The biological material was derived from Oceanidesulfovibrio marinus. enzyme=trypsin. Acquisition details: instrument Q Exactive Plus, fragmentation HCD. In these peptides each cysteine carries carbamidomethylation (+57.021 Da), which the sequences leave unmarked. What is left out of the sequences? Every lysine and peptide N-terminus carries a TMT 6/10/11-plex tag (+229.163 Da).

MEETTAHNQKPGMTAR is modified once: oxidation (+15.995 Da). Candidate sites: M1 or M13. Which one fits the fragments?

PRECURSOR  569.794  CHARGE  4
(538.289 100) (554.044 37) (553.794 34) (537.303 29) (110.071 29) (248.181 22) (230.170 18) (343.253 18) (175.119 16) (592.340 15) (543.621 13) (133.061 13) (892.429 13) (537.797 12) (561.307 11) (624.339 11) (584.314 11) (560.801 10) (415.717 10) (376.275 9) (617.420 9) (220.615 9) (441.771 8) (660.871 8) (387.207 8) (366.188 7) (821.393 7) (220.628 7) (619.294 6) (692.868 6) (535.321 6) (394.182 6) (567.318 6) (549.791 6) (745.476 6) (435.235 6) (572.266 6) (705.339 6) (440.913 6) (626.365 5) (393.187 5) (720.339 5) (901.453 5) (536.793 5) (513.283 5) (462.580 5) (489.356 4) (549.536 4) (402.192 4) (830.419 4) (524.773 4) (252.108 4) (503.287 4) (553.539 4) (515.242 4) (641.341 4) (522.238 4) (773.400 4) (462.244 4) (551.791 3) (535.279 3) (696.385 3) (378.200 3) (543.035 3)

Checked against b10(3+) at 543.621, y9(2+) at 624.339 and b6 at 892.429: M13 fits, no fit for M1. With the modification at M13, the peptide reads MEETTAHNQKPGM[+15.9949]TAR.

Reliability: 98%
Annotation: 554.044 precursor-CH4SO(4+) M+1, 553.794 precursor-CH4SO(4+), 110.071 imm. H, 230.170 cleaved tag, 175.119 y1, 592.340 y9-CH4SO(2+), 543.621 b10(3+), 892.429 b6, 624.339 y9(2+), 584.314 y6-CH4SO, 660.871 y10-CH4SO(2+), 821.393 b5, 619.294 b3, 692.868 y10(2+), 535.321 y8-CH4SO(2+), 567.318 y8(2+), 572.266 b8(2+), 720.339 b4, 462.580 y10(3+) M+1, 503.287 y7(2+), 515.242 b7(2+), 462.244 y10(3+)